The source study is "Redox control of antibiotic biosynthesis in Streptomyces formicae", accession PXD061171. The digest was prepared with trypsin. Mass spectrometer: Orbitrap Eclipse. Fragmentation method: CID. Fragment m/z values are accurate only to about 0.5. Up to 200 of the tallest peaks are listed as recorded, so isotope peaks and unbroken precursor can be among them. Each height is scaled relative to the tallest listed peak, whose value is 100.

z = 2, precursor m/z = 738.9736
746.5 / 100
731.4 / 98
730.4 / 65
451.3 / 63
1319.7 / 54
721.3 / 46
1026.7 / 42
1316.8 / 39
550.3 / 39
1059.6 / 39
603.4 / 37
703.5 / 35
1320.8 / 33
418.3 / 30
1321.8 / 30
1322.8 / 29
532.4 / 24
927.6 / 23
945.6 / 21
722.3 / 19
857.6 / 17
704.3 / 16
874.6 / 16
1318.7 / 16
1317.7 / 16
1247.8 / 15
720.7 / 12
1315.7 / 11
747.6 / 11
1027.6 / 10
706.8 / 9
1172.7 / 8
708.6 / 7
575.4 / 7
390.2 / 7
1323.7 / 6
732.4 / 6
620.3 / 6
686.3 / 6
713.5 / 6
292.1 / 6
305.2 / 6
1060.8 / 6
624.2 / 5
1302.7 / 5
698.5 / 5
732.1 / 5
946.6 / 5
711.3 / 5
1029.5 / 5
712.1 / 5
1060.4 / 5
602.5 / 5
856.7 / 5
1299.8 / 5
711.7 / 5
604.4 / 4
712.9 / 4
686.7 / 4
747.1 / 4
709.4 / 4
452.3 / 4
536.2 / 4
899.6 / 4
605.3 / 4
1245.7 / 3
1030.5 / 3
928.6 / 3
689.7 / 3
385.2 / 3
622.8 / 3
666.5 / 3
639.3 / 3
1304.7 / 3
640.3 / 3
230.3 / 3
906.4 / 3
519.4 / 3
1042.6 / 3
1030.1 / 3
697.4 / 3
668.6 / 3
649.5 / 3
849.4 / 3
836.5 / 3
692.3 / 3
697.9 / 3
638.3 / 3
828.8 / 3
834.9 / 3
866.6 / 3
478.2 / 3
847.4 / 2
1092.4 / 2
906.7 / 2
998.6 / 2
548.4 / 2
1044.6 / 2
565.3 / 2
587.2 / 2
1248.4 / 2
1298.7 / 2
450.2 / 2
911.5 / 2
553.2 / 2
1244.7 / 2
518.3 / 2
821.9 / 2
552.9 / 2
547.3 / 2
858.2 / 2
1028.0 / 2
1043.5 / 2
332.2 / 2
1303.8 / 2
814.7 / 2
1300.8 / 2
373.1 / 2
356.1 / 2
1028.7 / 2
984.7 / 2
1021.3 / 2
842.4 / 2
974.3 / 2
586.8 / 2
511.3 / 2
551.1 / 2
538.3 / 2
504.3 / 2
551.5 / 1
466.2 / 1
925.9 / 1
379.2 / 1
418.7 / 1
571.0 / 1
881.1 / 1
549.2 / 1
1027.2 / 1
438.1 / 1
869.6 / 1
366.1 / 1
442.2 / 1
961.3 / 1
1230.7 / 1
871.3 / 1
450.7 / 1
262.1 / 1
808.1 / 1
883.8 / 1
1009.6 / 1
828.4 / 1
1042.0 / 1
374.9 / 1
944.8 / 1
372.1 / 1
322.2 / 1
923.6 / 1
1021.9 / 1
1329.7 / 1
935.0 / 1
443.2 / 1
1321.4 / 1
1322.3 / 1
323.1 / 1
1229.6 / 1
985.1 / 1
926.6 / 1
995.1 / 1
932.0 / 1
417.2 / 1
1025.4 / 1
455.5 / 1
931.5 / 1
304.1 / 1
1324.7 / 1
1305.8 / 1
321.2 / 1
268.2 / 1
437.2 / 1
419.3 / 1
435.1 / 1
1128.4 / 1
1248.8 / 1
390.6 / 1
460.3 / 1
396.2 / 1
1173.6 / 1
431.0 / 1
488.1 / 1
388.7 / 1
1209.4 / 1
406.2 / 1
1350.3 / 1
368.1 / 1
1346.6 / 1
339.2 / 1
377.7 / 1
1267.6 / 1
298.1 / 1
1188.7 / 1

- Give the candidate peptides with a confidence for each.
  (+304.21)-LNAQPVVK(+304.21) (99%)

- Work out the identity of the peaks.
  451.3 y1+ | 550.3 y2+ | 649.5 y3+ | 746.5 y4+ | 874.6 y5+ | 945.6 y6+ | 1059.6 y7+ | 418.3 b1+ | 532.4 b2+ | 603.4 b3+ | 731.4 b4+ | 927.6 b6+ | 1026.7 b7+ | 857.6 y5-NH3+ | 1042.6 y7-NH3+ | 713.5 b4-H2O+ | 390.2 a1+ | 575.4 a3+ | 998.6 a7+ | 730.4 prec-H2O++ | 452.3 y1+ isotope | 604.4 b3+ isotope | 946.6 y6+ isotope | 1043.5 y7-NH3+ isotope

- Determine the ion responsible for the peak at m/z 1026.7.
  It is b7+ at m/z 1026.7: the first 7 residues (LNAQPVV), charge 1+.